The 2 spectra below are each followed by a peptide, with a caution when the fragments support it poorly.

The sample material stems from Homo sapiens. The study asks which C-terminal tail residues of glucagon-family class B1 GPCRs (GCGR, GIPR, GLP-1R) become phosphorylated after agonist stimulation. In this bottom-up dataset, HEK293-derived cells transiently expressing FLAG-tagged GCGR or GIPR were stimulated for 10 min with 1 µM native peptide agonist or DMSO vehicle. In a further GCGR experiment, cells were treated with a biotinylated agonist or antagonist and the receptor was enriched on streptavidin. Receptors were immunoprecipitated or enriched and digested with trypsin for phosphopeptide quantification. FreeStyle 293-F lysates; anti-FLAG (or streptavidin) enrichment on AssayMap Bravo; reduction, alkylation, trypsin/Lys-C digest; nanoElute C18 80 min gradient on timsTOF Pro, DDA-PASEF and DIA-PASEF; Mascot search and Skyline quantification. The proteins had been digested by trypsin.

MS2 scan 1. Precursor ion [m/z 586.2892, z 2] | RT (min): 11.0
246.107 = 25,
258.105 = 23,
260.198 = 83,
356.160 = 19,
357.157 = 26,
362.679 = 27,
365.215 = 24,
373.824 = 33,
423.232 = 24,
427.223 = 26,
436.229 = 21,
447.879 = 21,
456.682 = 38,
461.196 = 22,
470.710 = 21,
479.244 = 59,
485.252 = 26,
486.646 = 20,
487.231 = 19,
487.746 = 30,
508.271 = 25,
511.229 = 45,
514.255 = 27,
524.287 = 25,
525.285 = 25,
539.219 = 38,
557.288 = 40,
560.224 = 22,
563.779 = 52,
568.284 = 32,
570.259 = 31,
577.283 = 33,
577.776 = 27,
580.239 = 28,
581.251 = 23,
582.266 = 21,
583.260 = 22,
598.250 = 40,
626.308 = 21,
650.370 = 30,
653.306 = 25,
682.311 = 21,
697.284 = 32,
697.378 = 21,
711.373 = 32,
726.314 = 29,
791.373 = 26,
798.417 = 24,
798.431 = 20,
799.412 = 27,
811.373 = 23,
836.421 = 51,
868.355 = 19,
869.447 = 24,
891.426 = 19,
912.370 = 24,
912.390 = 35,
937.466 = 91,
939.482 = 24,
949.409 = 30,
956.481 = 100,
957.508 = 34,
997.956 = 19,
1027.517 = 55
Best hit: [+57.0215]-SASASHQADIK (80%)
Ion assignments: 260.198 (y(2)) | 711.373 (y(6)) | 798.417 (y(7)) | 869.447 (y(8)) | 956.481 (y(9)) | 1027.517 (y(10)) | 514.255 (y(10)(2+)) | 461.196 (b(5)) | 598.250 (b(6)) | 726.314 (b(7)) | 912.390 (b(9)) | 557.288 (y(5)-NH3) | 356.160 (b(4)-H2O) | 580.239 (b(6)-H2O) | 570.259 (a(6)) | 577.283 (p-H2O(2+)) | 577.776 (p-NH3(2+)) | 246.107 (int SAS)

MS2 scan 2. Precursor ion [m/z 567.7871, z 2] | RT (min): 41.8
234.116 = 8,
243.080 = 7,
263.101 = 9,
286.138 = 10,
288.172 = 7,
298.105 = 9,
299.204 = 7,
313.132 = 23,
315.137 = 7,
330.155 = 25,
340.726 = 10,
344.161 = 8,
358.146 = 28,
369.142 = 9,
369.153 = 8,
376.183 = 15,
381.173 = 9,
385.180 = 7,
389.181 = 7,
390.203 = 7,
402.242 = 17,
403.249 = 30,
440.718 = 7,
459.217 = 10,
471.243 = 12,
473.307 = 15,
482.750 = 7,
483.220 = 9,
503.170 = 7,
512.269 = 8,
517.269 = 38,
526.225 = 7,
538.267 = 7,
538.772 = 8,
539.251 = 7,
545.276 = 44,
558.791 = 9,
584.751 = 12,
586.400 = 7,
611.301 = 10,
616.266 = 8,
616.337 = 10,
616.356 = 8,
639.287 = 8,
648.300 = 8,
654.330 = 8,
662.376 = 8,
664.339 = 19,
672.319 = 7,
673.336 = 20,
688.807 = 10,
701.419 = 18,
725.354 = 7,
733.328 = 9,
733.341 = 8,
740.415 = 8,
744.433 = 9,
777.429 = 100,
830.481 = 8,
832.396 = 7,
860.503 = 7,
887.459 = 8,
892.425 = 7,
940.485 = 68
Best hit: [+57.0215]-HYLFDVQR (50%) or H[+57.0215]YLFDVQR (35%)
The peaks do not settle the modification site.
Ion assignments (first sequence): 402.242 (y(3)) | 517.269 (y(4)) | 664.339 (y(5)) | 777.429 (y(6)) | 940.485 (y(7)) | 358.146 (b(2)) | 733.328 (b(5)) | 832.396 (b(6)) | 330.155 (a(2)) | 558.791 (p-H2O(2+)) | 376.183 (int LFD) | 539.251 (int YLFD)